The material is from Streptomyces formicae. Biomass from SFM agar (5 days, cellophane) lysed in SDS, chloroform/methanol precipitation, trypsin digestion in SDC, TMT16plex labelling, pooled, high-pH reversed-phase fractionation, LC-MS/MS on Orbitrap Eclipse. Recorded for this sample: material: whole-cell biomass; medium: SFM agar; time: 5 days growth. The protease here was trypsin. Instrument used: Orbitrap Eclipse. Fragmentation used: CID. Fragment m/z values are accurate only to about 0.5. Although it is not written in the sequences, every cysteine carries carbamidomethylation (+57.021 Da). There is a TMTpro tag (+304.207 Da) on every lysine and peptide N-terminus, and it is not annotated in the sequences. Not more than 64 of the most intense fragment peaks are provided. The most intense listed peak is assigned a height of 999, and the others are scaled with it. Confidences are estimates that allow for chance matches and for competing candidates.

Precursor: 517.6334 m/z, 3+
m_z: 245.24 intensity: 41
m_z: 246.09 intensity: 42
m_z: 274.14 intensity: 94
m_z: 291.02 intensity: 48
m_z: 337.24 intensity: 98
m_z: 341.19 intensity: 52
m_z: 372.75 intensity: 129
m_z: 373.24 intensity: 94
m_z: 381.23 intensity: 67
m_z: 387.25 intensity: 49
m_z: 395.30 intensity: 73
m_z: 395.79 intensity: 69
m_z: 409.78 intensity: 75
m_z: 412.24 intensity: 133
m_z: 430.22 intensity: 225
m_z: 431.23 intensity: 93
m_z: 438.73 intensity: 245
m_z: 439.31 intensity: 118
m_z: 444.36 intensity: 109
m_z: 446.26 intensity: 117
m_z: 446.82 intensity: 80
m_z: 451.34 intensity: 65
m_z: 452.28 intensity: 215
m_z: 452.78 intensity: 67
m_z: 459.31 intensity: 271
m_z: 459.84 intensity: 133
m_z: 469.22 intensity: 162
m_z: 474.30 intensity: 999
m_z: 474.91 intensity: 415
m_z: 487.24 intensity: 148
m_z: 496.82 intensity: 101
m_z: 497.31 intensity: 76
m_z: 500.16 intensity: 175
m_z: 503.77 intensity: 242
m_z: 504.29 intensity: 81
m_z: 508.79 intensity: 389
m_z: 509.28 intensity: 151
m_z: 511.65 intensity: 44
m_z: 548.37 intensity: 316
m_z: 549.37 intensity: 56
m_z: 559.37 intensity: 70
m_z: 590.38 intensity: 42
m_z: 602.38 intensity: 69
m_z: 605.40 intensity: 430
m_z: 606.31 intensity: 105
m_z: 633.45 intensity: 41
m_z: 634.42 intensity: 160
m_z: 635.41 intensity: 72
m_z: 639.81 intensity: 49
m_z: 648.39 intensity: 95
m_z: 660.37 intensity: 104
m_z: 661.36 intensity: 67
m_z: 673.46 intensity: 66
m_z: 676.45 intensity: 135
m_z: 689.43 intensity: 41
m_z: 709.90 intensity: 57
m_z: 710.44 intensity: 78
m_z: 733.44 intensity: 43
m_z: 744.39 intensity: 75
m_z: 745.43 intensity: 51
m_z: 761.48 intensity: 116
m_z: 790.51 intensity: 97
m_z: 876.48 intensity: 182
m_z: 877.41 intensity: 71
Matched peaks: 274.14: y2 +VR | 373.24: y3 +V | 444.36: y4 +A | 559.37: y5 +D | 660.37: y6 +T | 474.91: y9^2 +AAF | 602.38: b3 +SPL | 673.46: b4 +A | 744.39: b5 +A | 446.26: b6^2 +F | 496.82: b7^2 +T
Best candidate: SPLAAFTDAVVR
How sure: fairly high
Modified residues: only the fixed ones
Elemental formula: C64[13C]7H116N16[15N]2O20
Monoisotopic mass: 1549.8789 Da
Explained intensity: 16%
Bonds covered: 8 of 11
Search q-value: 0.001
Protein: ATP-binding protein (KY5_5832, A0A291QGC5)
Protein's organism: Streptomyces formicae
Neutral mass: 1549.878 Da
Stretches of unproven order: S1-L3, V11-R12